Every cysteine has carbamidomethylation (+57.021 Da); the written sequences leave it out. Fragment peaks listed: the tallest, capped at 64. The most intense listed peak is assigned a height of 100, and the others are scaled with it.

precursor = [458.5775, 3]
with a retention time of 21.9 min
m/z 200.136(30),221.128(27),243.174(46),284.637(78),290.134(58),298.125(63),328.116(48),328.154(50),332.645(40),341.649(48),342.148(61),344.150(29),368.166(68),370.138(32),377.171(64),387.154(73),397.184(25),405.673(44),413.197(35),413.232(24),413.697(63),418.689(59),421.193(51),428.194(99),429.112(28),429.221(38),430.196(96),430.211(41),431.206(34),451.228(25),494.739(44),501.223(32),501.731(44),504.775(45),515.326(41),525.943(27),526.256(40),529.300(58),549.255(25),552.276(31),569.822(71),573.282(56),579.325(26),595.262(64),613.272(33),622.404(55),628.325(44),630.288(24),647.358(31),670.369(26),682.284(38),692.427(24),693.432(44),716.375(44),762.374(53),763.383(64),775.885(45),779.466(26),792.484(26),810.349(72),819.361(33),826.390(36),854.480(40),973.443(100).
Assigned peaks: y6 692.427, y7 +S 779.466, b5 595.262, b6 +S 682.284, b6 2+ 341.649, b7 2+ +A 377.171, b9 2+ +TF 501.223, y2-NH3 243.174, b6-H2O 2+ 332.645, b7-H2O 2+ 368.166, b8-H2O 2+ 418.689, b10-NH3 2+ 549.255
Peptide matches:
1) RGDEHSATFLIK 85%
Chemical formula: C60H96N18O19
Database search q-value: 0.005

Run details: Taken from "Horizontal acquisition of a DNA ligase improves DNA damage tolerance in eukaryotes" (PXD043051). Sample origin: Adineta vaga. Experimental condition: material: whole animal soluble protein extract. enzyme=trypsin. Mass spectrometer: timsTOF Pro.